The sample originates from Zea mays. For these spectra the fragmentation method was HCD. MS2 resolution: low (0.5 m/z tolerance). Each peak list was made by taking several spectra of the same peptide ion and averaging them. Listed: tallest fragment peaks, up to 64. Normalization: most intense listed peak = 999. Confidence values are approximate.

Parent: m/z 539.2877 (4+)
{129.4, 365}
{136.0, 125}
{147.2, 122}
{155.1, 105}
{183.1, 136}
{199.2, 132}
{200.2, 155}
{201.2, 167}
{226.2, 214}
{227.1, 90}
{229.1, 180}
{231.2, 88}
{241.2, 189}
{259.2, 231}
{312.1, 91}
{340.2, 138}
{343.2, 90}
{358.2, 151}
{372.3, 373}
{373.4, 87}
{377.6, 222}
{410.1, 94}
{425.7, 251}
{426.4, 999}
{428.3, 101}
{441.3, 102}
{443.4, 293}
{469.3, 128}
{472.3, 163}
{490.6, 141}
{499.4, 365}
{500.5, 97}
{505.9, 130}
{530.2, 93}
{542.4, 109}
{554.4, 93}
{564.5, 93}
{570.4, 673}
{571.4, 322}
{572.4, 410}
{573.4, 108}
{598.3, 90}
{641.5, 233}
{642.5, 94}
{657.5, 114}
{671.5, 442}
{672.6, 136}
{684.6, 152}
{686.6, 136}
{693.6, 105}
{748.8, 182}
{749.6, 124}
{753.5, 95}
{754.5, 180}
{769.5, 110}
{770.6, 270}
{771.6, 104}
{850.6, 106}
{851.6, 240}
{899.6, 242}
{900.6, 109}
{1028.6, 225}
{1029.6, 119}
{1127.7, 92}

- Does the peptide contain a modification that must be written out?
  No, there is none to report.

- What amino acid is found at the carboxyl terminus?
  Lysine [K].

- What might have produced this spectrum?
  KVEAAAAQEEVEEVVEAPKK (0.99)

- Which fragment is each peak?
  426.4 y4-NH3, 570.4 b6, 671.5 y6, 572.4 y5, 372.3 y3, 499.4 b5, 571.4 b6 iso1, 443.4 y4, 770.6 y7, 899.6 y8, 641.5 b7, 1028.6 y9, 200.2 a2, 340.2 b3-NH3, 672.6 y6 iso1, 147.2 y1, 1029.6 y9 iso1, 769.5 b8, 900.6 y8 iso1, 542.4 a6, 573.4 y5 iso1, 693.6 y12²⁺, 771.6 y7 iso1, 428.3 b4, 500.5 b5 iso1, 753.5 y7-NH3, 642.5 b7 iso1, 554.4 y5-H2O, 564.5 y10²⁺, 1127.7 y10, 373.4 y3 iso1

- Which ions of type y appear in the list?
  y1, y3, y4, y5, y6, y7, y8, y9, y10 and y12.